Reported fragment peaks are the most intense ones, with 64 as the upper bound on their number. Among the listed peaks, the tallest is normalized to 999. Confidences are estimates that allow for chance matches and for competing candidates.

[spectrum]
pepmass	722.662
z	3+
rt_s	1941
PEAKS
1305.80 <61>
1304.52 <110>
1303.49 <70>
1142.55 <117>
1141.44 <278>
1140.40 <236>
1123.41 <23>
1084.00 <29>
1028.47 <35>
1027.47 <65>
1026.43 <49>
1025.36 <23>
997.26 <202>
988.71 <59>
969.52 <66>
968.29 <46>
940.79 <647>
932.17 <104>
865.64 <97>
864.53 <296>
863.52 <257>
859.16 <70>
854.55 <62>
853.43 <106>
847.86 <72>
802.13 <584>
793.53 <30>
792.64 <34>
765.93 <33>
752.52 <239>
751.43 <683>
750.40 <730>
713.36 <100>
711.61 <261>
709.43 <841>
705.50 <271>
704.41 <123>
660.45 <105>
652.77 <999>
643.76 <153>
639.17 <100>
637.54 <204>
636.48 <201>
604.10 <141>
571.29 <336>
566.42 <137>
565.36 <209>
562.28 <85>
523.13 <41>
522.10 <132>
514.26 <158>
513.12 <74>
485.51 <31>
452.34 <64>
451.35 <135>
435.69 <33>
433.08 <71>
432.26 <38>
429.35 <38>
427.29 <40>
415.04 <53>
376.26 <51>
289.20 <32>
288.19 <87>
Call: (+229.16)-AQS(+79.97)QEDGDYINANYIR [99%]
Modified residues: a TMT 6/10/11-plex tag on the N-terminus and phosphorylation on S3 | Formula: C86[13C]4H138N24[15N]O35P | Matched intensity: 24% | Backbone bonds with an ion: 11 of 15 | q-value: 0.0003 | Organism: Homo sapiens | Measured neutral mass: 2164.964 Da
Matched peaks:
750.40 → y6
863.52 → y7
1140.40 → b8
565.36 → y4
636.48 → y5
514.26 → y8(2+)
451.35 → y3
522.10 → b8-H3PO4(2+)
853.43 → b5
288.19 → y2
1303.49 → b9
854.55 → b5 iso1
968.29 → b6
429.35 → b2
432.26 → y7(2+)
765.93 → b11(2+)
1025.36 → b7
1123.41 → b8-NH3

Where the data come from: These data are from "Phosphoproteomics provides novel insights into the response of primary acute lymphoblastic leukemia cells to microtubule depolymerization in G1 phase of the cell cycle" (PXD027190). The sample was taken from Homo sapiens. The study asks which protein expression and phosphorylation changes follow microtubule depolymerization by vincristine in G1-phase primary acute lymphoblastic leukemia cells. Elutriated G1 cells were treated with vehicle or vincristine for 12 h, with or without palbociclib pretreatment to block death induction, in biological triplicate and measured by TMT-multiplexed phosphoproteomics and total proteomics. Sample conditions: strain: ALL-5 primary acute lymphoblastic leukemia cells; material: cells (G1 phase, elutriated); health: acute lymphoblastic leukemia; medium: Iscove's Modified Dulbecco's Medium with supplements; extract: phosphopeptide enriched (TiO2 and Fe-NTA). Digestion protease: trypsin. Acquisition was done on Orbitrap Fusion Lumos. The fragment scans are low resolution (about ±0.5 m/z).